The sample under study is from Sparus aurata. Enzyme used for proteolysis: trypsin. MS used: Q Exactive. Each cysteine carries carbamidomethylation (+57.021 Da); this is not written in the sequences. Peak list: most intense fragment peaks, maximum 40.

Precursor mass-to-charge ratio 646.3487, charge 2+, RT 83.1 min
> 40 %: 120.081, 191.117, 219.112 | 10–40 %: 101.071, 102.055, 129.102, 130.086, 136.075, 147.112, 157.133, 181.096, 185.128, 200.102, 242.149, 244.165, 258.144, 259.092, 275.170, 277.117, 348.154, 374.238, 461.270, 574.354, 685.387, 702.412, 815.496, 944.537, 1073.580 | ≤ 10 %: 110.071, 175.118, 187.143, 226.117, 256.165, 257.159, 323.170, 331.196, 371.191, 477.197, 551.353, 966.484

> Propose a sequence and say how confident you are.
AFEELQISVQK (confidence 99%)

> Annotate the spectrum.
- immonium Q, 101.071
- immonium E, 102.055
- immonium F, 120.081
- y1-H2O, 129.102
- y1-NH3, 130.086
- y1, 147.112
- a2, 191.117
- b2, 219.112
- internal LQ, 242.149
- y2-H2O, 257.159
- y2-NH3, 258.144
- internal EE, 259.092
- y2, 275.170
- internal FE, 277.117
- b3, 348.154
- internal ELQ, 371.191
- y3, 374.238
- y4, 461.270
- b4, 477.197
- y5, 574.354
- y6-NH3, 685.387
- y6, 702.412
- y7, 815.496
- y8, 944.537
- y9, 1073.580

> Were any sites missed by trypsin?
No, none.

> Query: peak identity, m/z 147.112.
m/z 147.112: y1, the last residue (K), charge 1+.